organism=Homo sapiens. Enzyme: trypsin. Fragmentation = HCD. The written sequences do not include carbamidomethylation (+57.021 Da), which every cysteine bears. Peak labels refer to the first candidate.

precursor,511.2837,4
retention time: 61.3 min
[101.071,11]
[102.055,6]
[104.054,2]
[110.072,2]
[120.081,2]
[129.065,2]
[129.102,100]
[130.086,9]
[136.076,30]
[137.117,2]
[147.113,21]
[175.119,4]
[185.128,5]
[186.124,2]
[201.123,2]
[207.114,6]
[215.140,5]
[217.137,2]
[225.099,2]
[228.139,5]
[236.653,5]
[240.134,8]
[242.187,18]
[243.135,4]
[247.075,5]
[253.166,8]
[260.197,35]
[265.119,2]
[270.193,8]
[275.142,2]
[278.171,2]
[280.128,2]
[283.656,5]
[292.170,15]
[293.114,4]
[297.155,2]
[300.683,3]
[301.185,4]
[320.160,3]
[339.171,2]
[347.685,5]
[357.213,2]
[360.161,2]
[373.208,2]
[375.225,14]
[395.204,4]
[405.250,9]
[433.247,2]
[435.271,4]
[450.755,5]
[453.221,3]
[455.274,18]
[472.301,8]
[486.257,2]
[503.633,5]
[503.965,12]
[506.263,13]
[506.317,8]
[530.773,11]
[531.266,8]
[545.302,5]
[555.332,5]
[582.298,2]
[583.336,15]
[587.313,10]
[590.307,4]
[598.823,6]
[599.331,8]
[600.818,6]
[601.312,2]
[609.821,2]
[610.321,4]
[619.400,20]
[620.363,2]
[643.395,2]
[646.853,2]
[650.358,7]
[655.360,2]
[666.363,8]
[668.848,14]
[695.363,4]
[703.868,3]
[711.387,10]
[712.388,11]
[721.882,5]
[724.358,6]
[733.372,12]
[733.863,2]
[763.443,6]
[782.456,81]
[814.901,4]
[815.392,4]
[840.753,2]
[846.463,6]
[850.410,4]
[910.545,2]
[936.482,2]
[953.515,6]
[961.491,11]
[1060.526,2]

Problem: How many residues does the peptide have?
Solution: 17 residues.

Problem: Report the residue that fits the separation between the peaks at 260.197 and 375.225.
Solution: The difference is 115.028, which corresponds to aspartate (D), residue mass 115.027.

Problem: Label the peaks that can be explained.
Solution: {"147.113": "y1", "260.197": "y2", "375.225": "y3", "506.263": "y4", "846.463": "y7", "961.491": "y8", "545.302": "y9 2+", "609.821": "y10 2+", "666.363": "y11 2+", "270.193": "b2", "455.274": "b4", "228.139": "b4 2+", "583.336": "b5", "292.170": "b5 2+", "711.387": "b6", "953.515": "b8", "598.823": "b10 2+", "655.360": "b11 2+", "712.388": "b12 2+", "129.102": "y1-H2O", "130.086": "y1-NH3", "242.187": "y2-H2O", "357.213": "y3-H2O", "600.818": "y10-H2O 2+", "601.312": "y10-NH3 2+", "721.882": "y12-NH3 2+", "253.166": "b2-NH3", "283.656": "b5-NH3 2+", "347.685": "b6-NH3 2+", "936.482": "b8-NH3", "590.307": "b10-NH3 2+", "646.853": "b11-NH3 2+", "703.868": "b12-NH3 2+", "555.332": "a5", "360.161": "LMD internal", "486.257": "LEKD internal", "101.071": "Imm-Q", "102.055": "Imm-E", "104.054": "Imm-M"}

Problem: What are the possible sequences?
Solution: {"IRANQQLEKDLNLMDIK": "99%"}

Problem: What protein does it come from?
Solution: Ras GTPase-activating-like protein IQGAP2 (IQGAP2, Q13576), residues 815 to 831.

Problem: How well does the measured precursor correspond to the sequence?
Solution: Error +3.3 ppm vs. calculated m/z 511.2820.

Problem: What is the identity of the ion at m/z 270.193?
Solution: The ion observed at m/z 270.193 is b2. It represents the first 2 residues (IR), charge 1+.

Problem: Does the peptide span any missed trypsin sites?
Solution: n = 2; after R2 and K9.